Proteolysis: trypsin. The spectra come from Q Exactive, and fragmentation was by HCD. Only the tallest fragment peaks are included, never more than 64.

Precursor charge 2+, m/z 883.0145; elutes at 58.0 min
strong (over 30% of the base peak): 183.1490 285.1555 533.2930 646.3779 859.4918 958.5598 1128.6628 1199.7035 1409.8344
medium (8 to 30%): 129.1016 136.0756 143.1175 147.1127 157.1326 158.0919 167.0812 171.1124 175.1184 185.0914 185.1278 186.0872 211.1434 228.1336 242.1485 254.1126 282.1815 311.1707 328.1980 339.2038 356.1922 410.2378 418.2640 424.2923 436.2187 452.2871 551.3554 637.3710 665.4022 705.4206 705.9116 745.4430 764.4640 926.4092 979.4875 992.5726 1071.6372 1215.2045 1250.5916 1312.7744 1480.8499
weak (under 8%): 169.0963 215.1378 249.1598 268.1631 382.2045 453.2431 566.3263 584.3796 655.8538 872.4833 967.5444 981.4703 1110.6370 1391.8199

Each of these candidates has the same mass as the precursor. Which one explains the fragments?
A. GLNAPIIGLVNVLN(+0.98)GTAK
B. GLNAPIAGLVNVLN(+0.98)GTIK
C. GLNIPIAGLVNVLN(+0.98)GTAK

B
Matched b and y ion counts: 11 for A, 20 for B and 4 for C.

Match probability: 99%
Peak assignments:
y1-18: 129.1016
a2: 143.1175
y1: 147.1127
internal-IA-28: 157.1326
internal-NA-28: 158.0919
internal-AP: 169.0963
b2: 171.1124
internal-PI-28: 183.1490
internal-IA: 185.1278
internal-NA: 186.0872
internal-PI: 211.1434
internal-TI: 215.1378
internal-LN: 228.1336
internal-IAG: 242.1485
internal-API: 282.1815
b3: 285.1555
a4: 328.1980
internal-PIAG: 339.2038
b4: 356.1922
y4: 418.2640
b5-17: 436.2187
internal-PIAGL: 452.2871
b5: 453.2431
y5: 533.2930
internal-PIAGLV: 551.3554
b6: 566.3263
b7: 637.3710
y6: 646.3779
y14^2: 705.4206
y7: 745.4430
y8: 859.4918
y9: 958.5598
y10: 1071.6372
y11-18: 1110.6370
y11: 1128.6628
y12: 1199.7035
y13: 1312.7744
y14-18: 1391.8199
y14: 1409.8344
y15: 1480.8499